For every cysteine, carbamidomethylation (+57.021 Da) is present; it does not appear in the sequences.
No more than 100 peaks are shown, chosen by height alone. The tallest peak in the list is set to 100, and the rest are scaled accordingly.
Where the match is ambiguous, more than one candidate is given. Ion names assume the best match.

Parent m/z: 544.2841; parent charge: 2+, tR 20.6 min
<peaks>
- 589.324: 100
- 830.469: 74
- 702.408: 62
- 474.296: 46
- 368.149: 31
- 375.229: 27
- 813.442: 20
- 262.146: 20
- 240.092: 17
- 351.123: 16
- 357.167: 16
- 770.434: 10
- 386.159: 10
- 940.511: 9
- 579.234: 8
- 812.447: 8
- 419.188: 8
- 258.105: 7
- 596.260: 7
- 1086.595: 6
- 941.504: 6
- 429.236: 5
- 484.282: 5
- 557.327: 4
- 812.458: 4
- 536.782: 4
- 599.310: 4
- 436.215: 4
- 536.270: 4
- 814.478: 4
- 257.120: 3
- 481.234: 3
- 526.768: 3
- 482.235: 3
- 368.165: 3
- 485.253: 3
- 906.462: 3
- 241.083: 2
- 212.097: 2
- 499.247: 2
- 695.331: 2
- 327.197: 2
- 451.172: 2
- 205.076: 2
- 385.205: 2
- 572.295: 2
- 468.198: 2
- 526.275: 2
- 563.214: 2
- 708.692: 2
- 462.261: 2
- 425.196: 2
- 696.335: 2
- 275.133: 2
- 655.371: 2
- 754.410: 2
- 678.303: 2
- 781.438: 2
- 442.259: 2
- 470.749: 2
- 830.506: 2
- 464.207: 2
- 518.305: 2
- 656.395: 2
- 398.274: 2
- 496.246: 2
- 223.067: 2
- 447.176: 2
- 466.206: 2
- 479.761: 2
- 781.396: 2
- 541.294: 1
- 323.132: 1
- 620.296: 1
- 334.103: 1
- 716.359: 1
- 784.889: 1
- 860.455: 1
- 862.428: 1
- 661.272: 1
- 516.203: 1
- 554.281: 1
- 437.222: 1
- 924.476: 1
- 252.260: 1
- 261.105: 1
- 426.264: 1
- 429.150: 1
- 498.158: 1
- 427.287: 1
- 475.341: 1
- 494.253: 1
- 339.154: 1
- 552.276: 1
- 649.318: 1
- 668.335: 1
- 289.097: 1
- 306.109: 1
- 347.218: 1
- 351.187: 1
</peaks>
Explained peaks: y5 589.324; y7 830.469; y6 702.408; y4 474.296; b3-H2O 368.149; y3 375.229; y7-NH3 813.442; y2 262.146; b2-H2O 240.092; b3 386.159; y8-H2O 940.511; b2 258.105; b5-H2O 596.260; y7-H2O 812.458; int(QQ) 257.120; b4-H2O 481.234; b2-NH3 241.083; b4 499.247; b6-H2O 695.331; y5-NH3 572.295; b6-H2O iso1 696.335; y8-H2O++ 470.749; y8++ 479.761
Top hit: EQQLDVISR
Reliability: 0.99
Mods: none
Elemental formula: C45H78N14O17
Monoisotopic mass: 1086.5669 Da
Precursor error: -12.2 ppm
Matched intensity: 68%
Bond coverage: 7 of 8
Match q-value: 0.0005

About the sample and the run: Proteins were proteolysed with trypsin.